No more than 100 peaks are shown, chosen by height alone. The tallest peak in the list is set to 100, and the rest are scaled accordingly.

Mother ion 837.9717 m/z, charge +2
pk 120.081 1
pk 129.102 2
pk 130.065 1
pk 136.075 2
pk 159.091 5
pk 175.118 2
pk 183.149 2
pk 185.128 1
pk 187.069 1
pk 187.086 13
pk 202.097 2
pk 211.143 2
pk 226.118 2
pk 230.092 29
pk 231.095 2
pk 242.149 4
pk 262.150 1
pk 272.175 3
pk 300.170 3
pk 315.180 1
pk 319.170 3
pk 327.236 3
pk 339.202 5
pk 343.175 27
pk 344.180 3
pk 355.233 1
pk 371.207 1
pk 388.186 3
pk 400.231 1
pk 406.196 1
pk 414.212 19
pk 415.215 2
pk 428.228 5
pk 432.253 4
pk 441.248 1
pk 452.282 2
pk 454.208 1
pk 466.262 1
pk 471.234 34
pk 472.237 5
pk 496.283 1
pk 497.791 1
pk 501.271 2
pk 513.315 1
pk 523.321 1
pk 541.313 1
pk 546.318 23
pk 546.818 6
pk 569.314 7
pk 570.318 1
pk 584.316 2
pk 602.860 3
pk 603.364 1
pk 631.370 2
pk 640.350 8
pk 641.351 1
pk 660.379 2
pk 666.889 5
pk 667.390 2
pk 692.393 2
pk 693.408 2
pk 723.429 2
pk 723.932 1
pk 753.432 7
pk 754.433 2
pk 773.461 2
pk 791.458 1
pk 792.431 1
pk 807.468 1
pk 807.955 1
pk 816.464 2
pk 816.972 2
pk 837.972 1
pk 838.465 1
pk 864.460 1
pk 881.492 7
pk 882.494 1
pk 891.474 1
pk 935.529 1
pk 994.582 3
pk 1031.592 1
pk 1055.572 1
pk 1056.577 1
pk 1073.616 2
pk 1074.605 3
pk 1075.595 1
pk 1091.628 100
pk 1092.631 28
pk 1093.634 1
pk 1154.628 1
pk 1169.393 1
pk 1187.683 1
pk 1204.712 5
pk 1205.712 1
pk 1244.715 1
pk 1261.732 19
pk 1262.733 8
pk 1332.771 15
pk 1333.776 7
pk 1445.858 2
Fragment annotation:
ion	m/z
y1 +R	175.118
y2 +S	262.150
y3 +G	319.170
y4 +L	432.253
y5 +H	569.314
y6 +A	640.350
y7 +L	753.432
y8 +Q	881.492
y8++	441.248
y9 +L	994.582
y9++	497.791
y10 +P	1091.628
y10++	546.318
y11 +L	1204.712
y11++	602.860
y12 +G	1261.732
y12++	631.370
y13 +A	1332.771
y13++	666.889
y14 +L	1445.858
y14++	723.429
b1 +(+43.01)-W	230.092
b2 +L	343.175
b3 +A	414.212
b4 +G	471.234
b5 +L	584.316
y8-NH3	864.460
y10-H2O	1073.616
y10-NH3	1074.605
y11-NH3	1187.683
y12-NH3	1244.715
a1	202.097
a2	315.180
precursor++	837.972
int. LP-CO	183.149
int. LA	185.128
int. LP	211.143
int. LQ	242.149
int. PLQ	339.202
int. LQL	355.233
int. LPLQ	452.282
int. PLQLA	523.321
int. PLQLAH	660.379
imm. W	159.091
b1 M+1	231.095
b2 M+1	344.180
b3 M+1	415.215
b4 M+1	472.237
y10++ M+1	546.818
y5 M+1	570.318
y11++ M+1	603.364
y6 M+1	641.351
y13++ M+1	667.390
y14++ M+1	723.932
y7 M+1	754.433
y8 M+1	882.494
y10 M+1	1092.631
y10 M+2	1093.634
y11 M+1	1205.712
y12 M+1	1262.733
y13 M+1	1333.776
Candidates, best first:
#1 (+43.01)-WLAGLPLQLAHLGSR [confident]
PTMs: carbamylation on the N-terminus
Chemical formula: C77H123N23O19
Error: -4.6 ppm
Bond coverage: 14 of 14
Taxon: Homo sapiens
Precursor neutral mass: 1673.929 Da
Stretches of unproven order: none

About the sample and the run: Sample source (organism): Homo sapiens. Experimental condition: run type: fraction series; strain: HEK293; material: cells; dose: 1 mg peptide; fraction: 06. The protein sample was treated with trypsin for digestion. Method used for fragmentation: HCD.